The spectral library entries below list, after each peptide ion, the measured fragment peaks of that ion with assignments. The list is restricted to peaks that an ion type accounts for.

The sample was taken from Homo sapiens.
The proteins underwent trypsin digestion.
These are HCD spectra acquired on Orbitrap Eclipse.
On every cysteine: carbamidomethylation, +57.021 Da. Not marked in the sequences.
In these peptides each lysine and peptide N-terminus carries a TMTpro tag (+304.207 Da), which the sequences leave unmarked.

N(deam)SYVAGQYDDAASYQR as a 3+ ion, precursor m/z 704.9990
(1344.58,5) (y12),
(1273.54,9) (y11),
(1256.52,3) (y11-NH3),
(1199.49,4) (y10-NH3),
(1088.46,29) (y9),
(1025.52,7) (b7),
(925.40,32) (y8),
(908.37,3) (y8-NH3),
(907.39,4) (y8-H2O),
(897.46,8) (b6),
(840.44,17) (b5),
(810.37,30) (y7),
(769.40,49) (b4),
(741.41,16) (a4),
(695.35,40) (y6),
(670.34,100) (b3),
(652.33,8) (b3-H2O),
(642.34,22) (a3),
(624.31,23) (y5),
(553.27,22) (y4),
(536.25,3) (y4-NH3),
(507.27,37) (b2),
(489.26,7) (b2-H2O),
(479.28,3) (a2),
(466.24,8) (y3),
(449.21,6) (y3-NH3),
(420.24,41) (b1),
(394.12,6) (internal YDD),
(373.13,3) (internal DDAA),
(305.21,5) (intact tag),
(303.18,7) (y2),
(302.10,4) (internal DDA),
(292.13,4) (internal QY),
(286.15,10) (y2-NH3),
(279.10,3) (internal YD),
(257.12,8) (internal AGQ),
(251.10,4) (internal SY),
(231.06,3) (internal DD),
(223.11,4) (internal SY-CO),
(186.09,14) (internal GQ),
(175.12,17) (y1),
(171.11,4) (internal VA),
(158.09,4) (y1-NH3),
(136.08,40) (imm(Y))
Confidence in the match: very strong